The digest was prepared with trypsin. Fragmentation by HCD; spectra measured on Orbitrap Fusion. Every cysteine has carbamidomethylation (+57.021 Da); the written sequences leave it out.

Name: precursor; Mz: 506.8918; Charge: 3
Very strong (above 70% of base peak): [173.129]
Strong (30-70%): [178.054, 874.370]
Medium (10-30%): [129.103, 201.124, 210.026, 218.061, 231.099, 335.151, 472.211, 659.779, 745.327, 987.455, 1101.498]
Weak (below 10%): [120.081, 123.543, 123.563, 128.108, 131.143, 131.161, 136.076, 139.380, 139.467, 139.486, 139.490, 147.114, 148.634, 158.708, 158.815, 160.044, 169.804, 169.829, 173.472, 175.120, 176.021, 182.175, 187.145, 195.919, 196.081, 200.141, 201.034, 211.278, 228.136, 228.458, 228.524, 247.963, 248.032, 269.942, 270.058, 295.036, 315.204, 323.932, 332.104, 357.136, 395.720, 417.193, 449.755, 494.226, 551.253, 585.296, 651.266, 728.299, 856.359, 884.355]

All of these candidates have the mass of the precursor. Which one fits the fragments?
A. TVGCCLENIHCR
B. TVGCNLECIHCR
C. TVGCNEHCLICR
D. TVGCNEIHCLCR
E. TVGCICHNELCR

Chosen: B (TVGCNLECIHCR). b and y ions that find a matching peak: 8 for A, 12 for B, 8 for C, 9 for D and 6 for E.

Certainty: 99%
Fragment matches: 175.120 is y1; 335.151 is y2; 472.211 is y3; 585.296 is y4; 745.327 is y5; 874.370 is y6; 987.455 is y7; 494.226 is y7^2; 1101.498 is y8; 551.253 is y8^2; 659.779 is y10^2; 201.124 is b2; 728.299 is y5-NH3; 856.359 is y6-H2O; 651.266 is y10-NH3^2; 173.129 is a2; 200.141 is internal NL-CO; 218.061 is internal GC; 228.136 is internal NL; 332.104 is internal GCN